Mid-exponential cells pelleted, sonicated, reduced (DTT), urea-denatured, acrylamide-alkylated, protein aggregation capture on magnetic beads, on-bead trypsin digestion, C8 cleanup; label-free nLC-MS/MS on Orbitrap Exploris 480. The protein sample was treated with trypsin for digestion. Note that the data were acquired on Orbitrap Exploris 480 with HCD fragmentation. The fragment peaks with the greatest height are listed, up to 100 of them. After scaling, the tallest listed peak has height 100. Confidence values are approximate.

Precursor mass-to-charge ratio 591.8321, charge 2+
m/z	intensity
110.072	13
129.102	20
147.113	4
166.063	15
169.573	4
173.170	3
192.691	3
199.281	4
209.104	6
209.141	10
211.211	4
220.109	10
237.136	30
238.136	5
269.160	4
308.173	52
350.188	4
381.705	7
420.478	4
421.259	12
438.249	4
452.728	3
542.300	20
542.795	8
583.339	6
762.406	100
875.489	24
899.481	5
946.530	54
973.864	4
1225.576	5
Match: VHALPAHAGPGR
P(correct): 0.90
PTMs: none
Chemical formula: C52H83N19O13
Theoretical neutral mass: 1181.6418 Da
Precursor error: +6.7 ppm
Bonds covered: 4 of 11
Source protein: ADP-heptose--LPS heptosyltransferase (C3Y92_13350, A0A4P6HND8)
Observed mass: 1181.650 Da
Order not fixed by the main ion series: P5-R12
Marked peaks: 762.41 [y(8)], 381.71 [y(8) 2+], 875.49 [y(9)], 438.25 [y(9) 2+], 946.53 [y(10)], 542.30 [y(11) 2+], 237.14 [b(2)], 308.17 [b(3)], 421.26 [b(4)], 209.14 [a(2)], 209.10 [int. HA], 110.07 [H immonium]